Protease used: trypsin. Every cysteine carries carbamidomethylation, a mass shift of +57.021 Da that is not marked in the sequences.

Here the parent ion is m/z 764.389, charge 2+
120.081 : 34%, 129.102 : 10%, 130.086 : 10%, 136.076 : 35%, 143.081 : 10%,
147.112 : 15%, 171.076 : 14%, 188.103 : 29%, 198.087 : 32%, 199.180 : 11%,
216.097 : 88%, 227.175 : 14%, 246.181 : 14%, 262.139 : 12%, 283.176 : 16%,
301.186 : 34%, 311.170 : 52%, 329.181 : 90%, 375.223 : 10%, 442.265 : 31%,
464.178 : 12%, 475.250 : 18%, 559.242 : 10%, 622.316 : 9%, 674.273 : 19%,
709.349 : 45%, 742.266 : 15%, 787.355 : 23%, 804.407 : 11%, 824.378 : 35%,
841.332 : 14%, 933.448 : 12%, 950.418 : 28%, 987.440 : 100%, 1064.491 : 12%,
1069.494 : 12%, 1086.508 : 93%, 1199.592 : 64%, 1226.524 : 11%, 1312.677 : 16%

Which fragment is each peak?
120.081 -> immonium F; 129.102 -> y1-H2O; 130.086 -> y1-NH3; 136.076 -> immonium Y; 147.112 -> y1; 188.103 -> a2; 198.087 -> b2-H2O; 199.180 -> LL-CO internal; 216.097 -> b2; 227.175 -> LL internal; 246.181 -> y2; 301.186 -> a3; 311.170 -> b3-H2O; 329.181 -> b3; 442.265 -> b4; 464.178 -> DSFN internal; 475.250 -> y4; 622.316 -> y5; 709.349 -> y6; 824.378 -> y7; 987.440 -> y8; 1086.508 -> y9; 1199.592 -> y10; 1312.677 -> y11

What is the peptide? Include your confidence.
NTLLVYDSFNDVK [firm]

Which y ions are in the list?
y1, y2, y4, y5, y6, y7, y8, y9, y10 and y11.